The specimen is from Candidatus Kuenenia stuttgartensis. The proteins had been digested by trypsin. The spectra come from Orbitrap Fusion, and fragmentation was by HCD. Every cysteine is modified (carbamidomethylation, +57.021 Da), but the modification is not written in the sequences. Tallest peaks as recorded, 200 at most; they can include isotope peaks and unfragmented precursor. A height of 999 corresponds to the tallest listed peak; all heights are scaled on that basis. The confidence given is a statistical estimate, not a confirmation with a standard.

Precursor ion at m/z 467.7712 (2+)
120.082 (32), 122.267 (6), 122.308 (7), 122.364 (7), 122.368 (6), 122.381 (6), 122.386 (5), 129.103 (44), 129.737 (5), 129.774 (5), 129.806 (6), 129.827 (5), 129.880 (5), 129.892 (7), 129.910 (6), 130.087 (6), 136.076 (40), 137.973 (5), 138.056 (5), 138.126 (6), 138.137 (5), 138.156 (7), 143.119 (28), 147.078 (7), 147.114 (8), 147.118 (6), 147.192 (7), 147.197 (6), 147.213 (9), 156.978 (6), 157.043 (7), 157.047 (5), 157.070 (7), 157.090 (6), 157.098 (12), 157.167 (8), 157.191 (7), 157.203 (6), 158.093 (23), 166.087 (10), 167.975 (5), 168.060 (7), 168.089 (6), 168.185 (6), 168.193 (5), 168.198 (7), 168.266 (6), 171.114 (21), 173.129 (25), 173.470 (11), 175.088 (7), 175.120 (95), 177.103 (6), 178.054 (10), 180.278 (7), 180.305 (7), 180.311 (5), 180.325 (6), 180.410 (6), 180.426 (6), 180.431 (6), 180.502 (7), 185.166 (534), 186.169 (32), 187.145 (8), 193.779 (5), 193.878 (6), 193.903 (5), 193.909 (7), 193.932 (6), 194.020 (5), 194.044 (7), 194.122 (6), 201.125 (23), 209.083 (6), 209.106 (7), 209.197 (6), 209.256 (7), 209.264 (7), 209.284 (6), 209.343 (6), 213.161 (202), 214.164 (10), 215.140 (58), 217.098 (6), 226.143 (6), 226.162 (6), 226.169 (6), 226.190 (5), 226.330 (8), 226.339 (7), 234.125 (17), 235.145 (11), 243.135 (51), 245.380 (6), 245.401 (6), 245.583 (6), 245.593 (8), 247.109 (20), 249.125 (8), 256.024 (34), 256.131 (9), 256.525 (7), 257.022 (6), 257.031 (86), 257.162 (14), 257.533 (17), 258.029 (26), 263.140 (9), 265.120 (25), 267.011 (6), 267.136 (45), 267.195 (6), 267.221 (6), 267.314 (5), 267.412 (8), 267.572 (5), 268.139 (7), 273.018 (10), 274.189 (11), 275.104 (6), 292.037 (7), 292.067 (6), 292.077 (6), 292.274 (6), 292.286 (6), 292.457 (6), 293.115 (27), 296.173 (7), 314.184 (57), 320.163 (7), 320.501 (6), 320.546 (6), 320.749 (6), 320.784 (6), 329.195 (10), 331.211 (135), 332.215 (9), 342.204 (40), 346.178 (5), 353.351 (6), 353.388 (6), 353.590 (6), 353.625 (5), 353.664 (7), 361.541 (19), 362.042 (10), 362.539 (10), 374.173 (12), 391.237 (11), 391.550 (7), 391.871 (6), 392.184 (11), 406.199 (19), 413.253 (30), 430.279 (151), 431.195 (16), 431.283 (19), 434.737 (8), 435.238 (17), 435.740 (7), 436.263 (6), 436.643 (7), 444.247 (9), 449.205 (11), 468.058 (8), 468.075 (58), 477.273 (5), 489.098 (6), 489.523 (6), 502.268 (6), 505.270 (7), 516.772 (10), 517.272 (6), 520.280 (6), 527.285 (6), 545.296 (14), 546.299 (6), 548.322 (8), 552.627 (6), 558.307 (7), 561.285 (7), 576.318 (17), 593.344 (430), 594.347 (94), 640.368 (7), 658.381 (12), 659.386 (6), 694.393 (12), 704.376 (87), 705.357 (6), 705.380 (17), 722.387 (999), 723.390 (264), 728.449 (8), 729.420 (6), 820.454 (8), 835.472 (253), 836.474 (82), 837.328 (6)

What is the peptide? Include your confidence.
VLEYVGVR [99%]

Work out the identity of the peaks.
129.103 int(VG-CO)
136.076 immonium Y
157.098 int(VG)
158.093 y1-NH3
175.120 y1
185.166 a2
186.169 a2+i
213.161 b2
214.164 b2+i
215.140 int(LE-CO)
235.145 int(YV-CO)
243.135 int(LE)
257.162 y2-NH3
263.140 int(YV)
265.120 int(EY-CO)
274.189 y2
275.104 int(EY-H2O)
293.115 int(EY)
314.184 y3-NH3
320.163 int(YVG)
331.211 y3
332.215 y3+i
342.204 b3
374.173 int(EYV-H2O)
392.184 int(EYV)
406.199 int(LEY)
413.253 y4-NH3
430.279 y4
431.283 y4+i
449.205 int(EYVG)
477.273 a4
505.270 b4
576.318 y5-NH3
593.344 y5
594.347 y5+i
704.376 y6-H2O
705.357 y6-NH3
705.380 y6-H2O+i
722.387 y6
723.390 y6+i
835.472 y7
836.474 y7+i